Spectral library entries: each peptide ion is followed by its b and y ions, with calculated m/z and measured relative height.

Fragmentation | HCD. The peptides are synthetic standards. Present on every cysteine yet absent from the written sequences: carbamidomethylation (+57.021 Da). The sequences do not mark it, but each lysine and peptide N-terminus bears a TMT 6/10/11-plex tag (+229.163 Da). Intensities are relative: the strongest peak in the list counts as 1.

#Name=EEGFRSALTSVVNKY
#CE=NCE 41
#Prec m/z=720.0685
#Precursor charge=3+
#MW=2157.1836
idx | m/z | Intensität | Zuordnung
:--- | :--- | :--- | :---
1 | 182.081 | 0.100 | y1
2 | 359.213 | 0.490 | b1
3 | 424.727 | 0.420 | b5^2
4 | 468.243 | 0.160 | b6^2
5 | 488.255 | 0.440 | b2
6 | 503.761 | 0.120 | b7^2
7 | 539.339 | 0.570 | y2
8 | 545.277 | 0.470 | b3
9 | 560.303 | 0.050 | b8^2
10 | 610.827 | 0.220 | b9^2
11 | 653.382 | 1.000 | y3
12 | 654.343 | 0.750 | b10^2
13 | 692.345 | 0.380 | b4
14 | 703.878 | 0.400 | b11^2
15 | 752.450 | 0.770 | y4
16 | 810.433 | 0.250 | b13^2
17 | 835.975 | 0.160 | y13^2
18 | 848.446 | 0.060 | b5
19 | 851.519 | 0.190 | y5
20 | 938.551 | 0.220 | y6
21 | 1039.599 | 0.200 | y7
22 | 1152.683 | 0.070 | y8
23 | 1307.679 | 0.080 | b10
24 | 1406.748 | 0.060 | b11

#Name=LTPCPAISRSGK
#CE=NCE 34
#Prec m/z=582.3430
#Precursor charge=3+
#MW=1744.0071
idx | m/z | Intensität | Zuordnung
:--- | :--- | :--- | :---
1 | 338.719 | 0.030 | y4^2
2 | 343.254 | 0.400 | b1
3 | 376.276 | 0.080 | y1
4 | 382.235 | 0.040 | y5^2
5 | 433.297 | 0.170 | y2
6 | 438.777 | 0.020 | y6^2
7 | 444.302 | 0.490 | b2
8 | 520.329 | 0.370 | y3
9 | 522.822 | 0.140 | y8^2
10 | 602.837 | 0.050 | y9^2
11 | 613.350 | 0.190 | b9^2
12 | 651.364 | 1.000 | y10^2
13 | 685.377 | 0.030 | b11^2
14 | 701.385 | 0.340 | b4
15 | 701.887 | 0.730 | y11^2
16 | 763.462 | 0.040 | y5
17 | 869.475 | 0.160 | b6
18 | 982.559 | 0.040 | b7
19 | 1044.636 | 0.040 | y8
20 | 1301.720 | 0.030 | y10

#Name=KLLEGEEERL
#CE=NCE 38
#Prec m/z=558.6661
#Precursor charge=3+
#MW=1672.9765
idx | m/z | Intensität | Zuordnung
:--- | :--- | :--- | :---
1 | 132.102 | 0.100 | y1
2 | 288.203 | 0.300 | y2
3 | 294.218 | 0.500 | b1^2
4 | 350.760 | 0.560 | b2^2
5 | 407.302 | 0.440 | b3^2
6 | 417.246 | 0.580 | y3
7 | 471.823 | 0.480 | b4^2
8 | 546.288 | 0.150 | y4
9 | 564.855 | 0.800 | b6^2
10 | 587.428 | 0.090 | b1
11 | 629.376 | 1.000 | b7^2
12 | 675.331 | 0.030 | y5
13 | 693.898 | 0.450 | b8^2
14 | 700.512 | 0.040 | b2
15 | 732.352 | 0.240 | y6
16 | 861.395 | 0.210 | y7
17 | 974.479 | 0.130 | y8
18 | 1087.563 | 0.080 | y9

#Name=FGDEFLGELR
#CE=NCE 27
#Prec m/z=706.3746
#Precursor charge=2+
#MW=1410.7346
idx | m/z | Intensität | Zuordnung
:--- | :--- | :--- | :---
1 | 175.119 | 0.310 | y1
2 | 288.203 | 1.000 | y2
3 | 377.239 | 0.160 | b1
4 | 417.246 | 0.020 | y3
5 | 434.260 | 0.030 | b2
6 | 474.267 | 0.040 | y4
7 | 549.287 | 0.700 | b3
8 | 587.351 | 0.030 | y5
9 | 678.330 | 0.190 | b4
10 | 734.420 | 0.170 | y6
11 | 825.398 | 0.160 | b5
12 | 863.462 | 0.600 | y7
13 | 938.482 | 0.180 | b6
14 | 978.489 | 0.030 | y8
15 | 995.504 | 0.110 | b7
16 | 1035.510 | 0.190 | y9
17 | 1124.546 | 0.840 | b8
18 | 1237.630 | 0.160 | b9

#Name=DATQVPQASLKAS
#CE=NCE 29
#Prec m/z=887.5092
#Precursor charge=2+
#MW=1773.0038
idx | m/z | Intensität | Zuordnung
:--- | :--- | :--- | :---
1 | 345.197 | 0.260 | b1
2 | 416.234 | 0.180 | b2
3 | 515.808 | 0.040 | y8^2
4 | 517.282 | 0.220 | b3
5 | 534.345 | 0.170 | y3
6 | 645.341 | 0.830 | b4
7 | 647.429 | 0.080 | y4
8 | 734.461 | 0.130 | y5
9 | 744.409 | 1.000 | b5
10 | 799.469 | 0.340 | b11^2
11 | 805.498 | 0.090 | y6
12 | 834.988 | 0.290 | b12^2
13 | 841.462 | 0.010 | b6
14 | 933.557 | 0.030 | y7
15 | 969.520 | 0.040 | b7
16 | 1030.609 | 0.910 | y8
17 | 1040.557 | 0.040 | b8
18 | 1127.589 | 0.020 | b9
19 | 1129.678 | 0.100 | y9
20 | 1240.673 | 0.030 | b10
21 | 1257.736 | 0.050 | y10
22 | 1358.784 | 0.040 | y11
23 | 1429.821 | 0.040 | y12

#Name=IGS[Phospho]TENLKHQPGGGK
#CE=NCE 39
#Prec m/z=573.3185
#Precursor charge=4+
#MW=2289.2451
idx | m/z | Intensität | Zuordnung
:--- | :--- | :--- | :---
1 | 245.663 | 0.010 | y3^2
2 | 274.174 | 0.020 | y4^2
3 | 322.700 | 0.380 | y5^2
4 | 343.254 | 0.060 | b1
5 | 376.276 | 0.070 | y1
6 | 400.276 | 0.030 | b2
7 | 422.928 | 0.010 | y8^3
8 | 433.297 | 0.090 | y2
9 | 455.259 | 0.020 | y7^2
10 | 490.319 | 0.170 | y3
11 | 506.941 | 0.060 | b9^3
12 | 547.340 | 0.430 | y4
13 | 633.888 | 0.090 | y8^2
14 | 644.393 | 1.000 | y5
15 | 691.378 | 0.100 | b8^2
16 | 759.908 | 0.030 | b9^2
17 | 772.451 | 0.020 | y6
18 | 797.364 | 0.010 | b5
19 | 911.407 | 0.020 | b6

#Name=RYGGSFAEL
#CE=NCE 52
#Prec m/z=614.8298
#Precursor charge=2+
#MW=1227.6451
idx | m/z | Intensität | Zuordnung
:--- | :--- | :--- | :---
1 | 132.102 | 1.000 | y1
2 | 332.192 | 0.220 | b4^2
3 | 375.708 | 0.390 | b5^2
4 | 386.271 | 0.500 | b1
5 | 449.243 | 0.080 | b6^2
6 | 549.335 | 0.360 | b2
7 | 566.282 | 0.070 | y5
8 | 606.356 | 0.090 | b3
9 | 623.304 | 0.050 | y6
10 | 663.378 | 0.250 | b4
11 | 750.410 | 0.320 | b5
12 | 897.478 | 0.130 | b6

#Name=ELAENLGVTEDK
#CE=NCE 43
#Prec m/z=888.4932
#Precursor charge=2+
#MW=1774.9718
idx | m/z | Intensität | Zuordnung
:--- | :--- | :--- | :---
1 | 359.213 | 1.000 | b1
2 | 376.276 | 0.710 | y1
3 | 472.297 | 0.540 | b2
4 | 491.303 | 0.170 | y2
5 | 543.334 | 0.390 | b3
6 | 620.345 | 0.100 | y3
7 | 672.377 | 0.360 | b4
8 | 721.393 | 0.170 | y4
9 | 786.419 | 0.400 | b5
10 | 820.461 | 0.050 | y5
11 | 877.483 | 0.130 | y6
12 | 899.504 | 0.100 | b6
13 | 956.525 | 0.160 | b7
14 | 990.567 | 0.040 | y7
15 | 1055.593 | 0.040 | b8
16 | 1104.610 | 0.030 | y8
17 | 1233.652 | 0.010 | y9
18 | 1304.690 | 0.010 | y10
19 | 1400.711 | 0.010 | b11
20 | 1417.774 | 0.010 | y11